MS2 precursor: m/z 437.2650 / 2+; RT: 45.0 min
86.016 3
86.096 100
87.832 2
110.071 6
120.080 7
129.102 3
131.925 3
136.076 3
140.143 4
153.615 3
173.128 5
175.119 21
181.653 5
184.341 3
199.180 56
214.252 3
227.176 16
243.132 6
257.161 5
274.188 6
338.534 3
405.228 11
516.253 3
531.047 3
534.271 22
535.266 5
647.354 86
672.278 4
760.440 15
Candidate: IIIEMVR
Confidence: almost certain, 99%
Could also be: none
Formula: C39H72N10O10S | Calculated mass: 872.5154 Da | Explained intensity: 83% | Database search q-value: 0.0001
Fragment assignments: 86.096 [L/I immonium]; 647.354 [y5]; 199.180 [a2]; 534.271 [y4]; 175.119 [y1]; 227.176 [b2]; 760.440 [y6]; 405.228 [y3]; 243.132 [int(IE)]; 274.188 [y2]; 257.161 [y2-17]

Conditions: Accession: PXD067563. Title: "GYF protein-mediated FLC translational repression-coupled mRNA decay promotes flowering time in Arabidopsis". The analysed material came from Arabidopsis thaliana. Recorded for this sample: material: seedlings; time: 1 week old; genotype: wild type; treatment: GFP-Trap pull-down; extract: GFP-Trap immunoprecipitate, on-bead digest. Protein digestion was performed with trypsin. Recorded with HCD fragmentation (instrument: Orbitrap Eclipse).